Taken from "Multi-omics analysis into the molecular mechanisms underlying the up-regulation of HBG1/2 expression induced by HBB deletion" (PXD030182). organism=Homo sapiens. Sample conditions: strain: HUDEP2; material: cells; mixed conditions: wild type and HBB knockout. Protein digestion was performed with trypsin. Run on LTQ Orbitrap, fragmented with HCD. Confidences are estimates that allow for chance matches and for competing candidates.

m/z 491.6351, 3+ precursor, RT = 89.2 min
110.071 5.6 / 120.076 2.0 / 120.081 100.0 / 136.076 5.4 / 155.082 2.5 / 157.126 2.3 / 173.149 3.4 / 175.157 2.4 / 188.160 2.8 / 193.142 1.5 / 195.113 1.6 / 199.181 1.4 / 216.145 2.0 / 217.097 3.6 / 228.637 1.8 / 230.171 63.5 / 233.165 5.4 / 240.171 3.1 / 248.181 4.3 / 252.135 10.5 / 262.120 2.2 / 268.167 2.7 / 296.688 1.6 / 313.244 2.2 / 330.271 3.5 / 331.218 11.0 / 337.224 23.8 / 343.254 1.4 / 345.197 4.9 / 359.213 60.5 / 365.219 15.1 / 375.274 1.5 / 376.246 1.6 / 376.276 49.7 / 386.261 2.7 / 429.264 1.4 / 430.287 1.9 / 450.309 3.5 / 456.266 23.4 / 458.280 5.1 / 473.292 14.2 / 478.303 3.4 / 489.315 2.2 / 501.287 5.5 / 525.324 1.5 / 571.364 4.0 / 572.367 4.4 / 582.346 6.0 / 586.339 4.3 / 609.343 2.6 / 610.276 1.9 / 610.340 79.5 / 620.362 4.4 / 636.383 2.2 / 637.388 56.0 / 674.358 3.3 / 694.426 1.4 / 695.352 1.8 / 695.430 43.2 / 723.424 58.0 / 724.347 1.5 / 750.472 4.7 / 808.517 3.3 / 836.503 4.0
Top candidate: [TMT6plex]-EPPGLIFNK[TMT6plex] - firm
Modified residues: a TMT 6/10/11-plex tag on the N-terminus and a TMT 6/10/11-plex tag on K9 | Molecular formula: C64[13C]8H115N13[15N]2O17 | Monoisotopic mass: 1471.8804 Da | Precursor error: +2.1 ppm | Explained intensity: 82% | Bond coverage: 6 of 8 | Residues whose order the peaks leave open: P3-G4, F7-N8
Assignments:
ion	m/z
y1	376.276
y3	637.388
y4	750.472
b1	359.213
b2	456.266
b4	610.340
b5	723.424
b6	836.503
y2-NH3	473.292
y3-NH3	620.362
a1	331.218
a3	525.324
a4	582.346
a5	695.430
a6	808.517
PG internal	155.082
PP internal	195.113
PPG internal	252.135
FN internal	262.120
PGL internal	268.167
PPGL internal	365.219
PPGLI internal	478.303
imm(F)	120.081
whole tag	230.171